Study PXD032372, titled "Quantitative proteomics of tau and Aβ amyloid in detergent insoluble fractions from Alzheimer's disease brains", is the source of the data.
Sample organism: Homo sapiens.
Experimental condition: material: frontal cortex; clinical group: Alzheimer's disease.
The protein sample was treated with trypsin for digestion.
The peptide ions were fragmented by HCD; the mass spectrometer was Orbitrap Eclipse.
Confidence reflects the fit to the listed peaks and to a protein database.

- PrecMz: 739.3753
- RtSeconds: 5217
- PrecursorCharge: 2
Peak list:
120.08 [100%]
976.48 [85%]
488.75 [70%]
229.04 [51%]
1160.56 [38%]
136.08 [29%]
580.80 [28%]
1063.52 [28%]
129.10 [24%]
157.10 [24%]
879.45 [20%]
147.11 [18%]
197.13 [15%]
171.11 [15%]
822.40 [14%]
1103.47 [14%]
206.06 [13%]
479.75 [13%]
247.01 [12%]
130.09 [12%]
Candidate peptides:
1) LGFPSPGSADNFLR - 90%
Modified residues: none
Chemical formula: C67H100N18O20
Theoretical neutral mass: 1476.7361 Da
Precursor error: -0.1 ppm
Cleavages seen: 6 of 13
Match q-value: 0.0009
Neutral mass: 1476.736 Da
Specificity: one end was not made by the enzyme
Marked peaks:
ion	m/z
immonium F	120.08
y9	976.48
y9^2+	488.75
y11	1160.56
y11^2+	580.80
y10	1063.52
y8	879.45
b2	171.11
y7	822.40
y9-18^2+	479.75